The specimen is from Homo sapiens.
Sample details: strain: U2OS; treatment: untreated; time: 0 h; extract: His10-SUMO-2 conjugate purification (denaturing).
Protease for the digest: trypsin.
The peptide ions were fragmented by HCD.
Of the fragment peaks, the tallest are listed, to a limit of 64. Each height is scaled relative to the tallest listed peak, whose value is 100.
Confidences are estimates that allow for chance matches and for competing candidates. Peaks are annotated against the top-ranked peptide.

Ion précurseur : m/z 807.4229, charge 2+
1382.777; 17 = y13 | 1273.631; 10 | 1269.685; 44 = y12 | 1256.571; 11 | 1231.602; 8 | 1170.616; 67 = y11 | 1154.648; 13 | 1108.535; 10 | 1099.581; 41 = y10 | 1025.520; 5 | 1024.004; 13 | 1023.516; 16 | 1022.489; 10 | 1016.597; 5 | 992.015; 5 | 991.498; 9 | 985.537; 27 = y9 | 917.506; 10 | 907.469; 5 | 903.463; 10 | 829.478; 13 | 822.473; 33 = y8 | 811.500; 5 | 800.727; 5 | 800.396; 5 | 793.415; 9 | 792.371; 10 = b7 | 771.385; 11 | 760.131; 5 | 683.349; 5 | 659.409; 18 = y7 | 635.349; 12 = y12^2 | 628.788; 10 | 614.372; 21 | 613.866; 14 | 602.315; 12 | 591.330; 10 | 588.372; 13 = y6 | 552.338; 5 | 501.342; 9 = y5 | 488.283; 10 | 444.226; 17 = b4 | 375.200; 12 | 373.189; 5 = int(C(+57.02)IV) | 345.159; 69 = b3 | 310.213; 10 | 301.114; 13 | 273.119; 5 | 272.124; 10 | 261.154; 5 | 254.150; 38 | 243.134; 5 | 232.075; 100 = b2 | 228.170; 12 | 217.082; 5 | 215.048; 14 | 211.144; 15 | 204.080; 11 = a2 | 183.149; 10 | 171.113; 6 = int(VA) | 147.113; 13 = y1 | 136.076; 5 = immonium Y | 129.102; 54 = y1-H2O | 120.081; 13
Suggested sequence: AC(+57.02)IVANYYASAGLLK, probability 99%
Modified residues: carbamidomethylation on C2; Formula: C73H116N18O21S; Theoretical neutral mass: 1612.8283 Da; Precursor mass error: +1.8 ppm; Explained intensity: 56%; Neutral mass: 1612.831 Da